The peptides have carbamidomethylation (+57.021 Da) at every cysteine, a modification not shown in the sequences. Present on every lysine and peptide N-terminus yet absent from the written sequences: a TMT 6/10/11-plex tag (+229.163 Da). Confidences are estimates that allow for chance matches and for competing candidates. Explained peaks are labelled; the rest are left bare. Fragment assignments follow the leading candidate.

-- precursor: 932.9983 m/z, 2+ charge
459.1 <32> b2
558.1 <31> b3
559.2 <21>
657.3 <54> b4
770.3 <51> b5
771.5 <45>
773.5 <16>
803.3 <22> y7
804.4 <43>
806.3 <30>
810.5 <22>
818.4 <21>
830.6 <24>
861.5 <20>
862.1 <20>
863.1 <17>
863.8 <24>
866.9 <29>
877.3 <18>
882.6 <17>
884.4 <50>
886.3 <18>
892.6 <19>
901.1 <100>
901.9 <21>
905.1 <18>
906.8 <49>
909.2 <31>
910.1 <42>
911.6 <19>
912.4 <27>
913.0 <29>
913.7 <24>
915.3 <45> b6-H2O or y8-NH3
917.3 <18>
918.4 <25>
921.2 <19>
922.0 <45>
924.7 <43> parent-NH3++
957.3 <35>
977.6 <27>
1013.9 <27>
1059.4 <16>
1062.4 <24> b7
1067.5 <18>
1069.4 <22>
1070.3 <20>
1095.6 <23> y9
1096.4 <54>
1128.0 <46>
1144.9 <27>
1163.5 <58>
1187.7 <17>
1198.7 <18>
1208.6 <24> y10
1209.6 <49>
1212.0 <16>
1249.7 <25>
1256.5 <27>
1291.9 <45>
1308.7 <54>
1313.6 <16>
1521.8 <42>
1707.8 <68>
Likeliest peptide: DNVVIYEGELESLR
Estimated probability: 90%
Alternative assignments: -
Mods: only the fixed ones
Share of listed intensity explained: 17%
Backbone bonds with an ion: 5 of 13
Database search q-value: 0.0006
Taxon: Escherichia coli

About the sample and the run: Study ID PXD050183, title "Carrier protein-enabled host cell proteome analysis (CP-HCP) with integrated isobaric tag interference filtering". The sample is from Escherichia coli. DH5-alpha E. coli grown in LB, lysed, trypsin-digested, TMT-labelled and multiplexed with varying carrier proteome and BSA; analysed on Orbitrap Fusion by data-dependent MS2 or SPS-MS3 with real-time search. Sample details: strain: DH5-alpha; material: cell lysate digest; medium: LB broth. Proteolysis: trypsin. Peptides were fragmented with CID and the spectra were recorded on Orbitrap Fusion. Expect fragment mass errors of up to 0.5 m/z.